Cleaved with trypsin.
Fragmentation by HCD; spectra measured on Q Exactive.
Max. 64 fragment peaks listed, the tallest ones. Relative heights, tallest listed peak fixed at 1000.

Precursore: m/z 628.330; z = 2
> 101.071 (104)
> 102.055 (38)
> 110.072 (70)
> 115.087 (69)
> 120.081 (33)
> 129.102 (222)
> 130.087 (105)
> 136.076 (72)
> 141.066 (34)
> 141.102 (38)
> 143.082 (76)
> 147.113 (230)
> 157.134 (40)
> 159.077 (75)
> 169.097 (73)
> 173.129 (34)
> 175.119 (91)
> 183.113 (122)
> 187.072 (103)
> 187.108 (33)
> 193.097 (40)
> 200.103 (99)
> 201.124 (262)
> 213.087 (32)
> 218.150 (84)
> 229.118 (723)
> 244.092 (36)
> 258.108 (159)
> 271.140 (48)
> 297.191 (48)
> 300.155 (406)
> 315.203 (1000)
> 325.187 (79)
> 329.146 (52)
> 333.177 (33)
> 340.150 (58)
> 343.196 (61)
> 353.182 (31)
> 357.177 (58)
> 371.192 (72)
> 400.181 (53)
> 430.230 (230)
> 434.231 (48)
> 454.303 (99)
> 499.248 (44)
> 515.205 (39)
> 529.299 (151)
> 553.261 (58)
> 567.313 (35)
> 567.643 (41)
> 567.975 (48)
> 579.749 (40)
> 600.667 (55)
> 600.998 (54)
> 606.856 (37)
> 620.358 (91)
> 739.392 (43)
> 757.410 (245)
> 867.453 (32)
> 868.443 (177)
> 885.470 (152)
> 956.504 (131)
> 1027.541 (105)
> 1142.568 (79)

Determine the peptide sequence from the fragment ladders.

In neutral form, the 2+ precursor at m/z 628.330 has a mass of 1254.645 Da.

Take water plus a proton (19.018) as the start and read the y series from the C-terminus:
y1 147.113: +128.095 = K
y2 218.150: +71.037 = A
y3 315.203: +97.053 = P
y4 430.230: +115.027 = D
y5 529.299: +99.069 = V
y7 757.410: +228.111 = a gap, perhaps D + L/I, or E + V, or M + P
y8 885.470: +128.060 = Q
y9 956.504: +71.034 = A
y10 1027.541: +71.037 = A
y11 1142.568: +115.027 = D
Going from the last y ion to the whole peptide (MH+): 113.08 = L/I

b series | from N-terminus | start H+ (1.007):
b2 229.118: +228.111 = a gap, perhaps D + L/I, or E + V, or M + P
b3 300.155: +71.037 = A
b4 371.192: +71.037 = A
b5 499.248: +128.056 = Q

Reading, N- to C-terminus: LDAAQ<gap 228.111>VDPAK (unresolved stretches are given as masses). L = Leu or Ile.

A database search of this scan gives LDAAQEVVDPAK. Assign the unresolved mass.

228.111 = EV (calculated 228.111)
Whole peptide: calculated 1254.646 Da, measured 1254.645.

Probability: 99%
Assignments:
ion	m/z
y3	315.203
b2	229.118
b3	300.155
a2	201.124
y7	757.410
y4	430.230
y1	147.113
y1-H2O	129.102
y8-NH3	868.443
internal QE	258.108
y8	885.470
y5	529.299
y9	956.504
y10	1027.541
y1-NH3	130.087
imm(Q)	101.071
internal DA	187.072
internal AQ	200.103
y2	218.150
y11	1142.568
internal AA	143.082
internal DA-CO	159.077
internal PA	169.097
b4	371.192
internal AA-CO	115.087
a4	343.196
internal QEV	357.177
internal AAQE	400.181
internal AQE	329.146
internal AAQ	271.140
y3-H2O	297.191
y8-H2O++	434.231
b5	499.248
y7-H2O	739.392
imm(E)	102.055
internal PA-CO	141.102
internal DP	213.087
y8-H2O	867.453
b4-H2O	353.182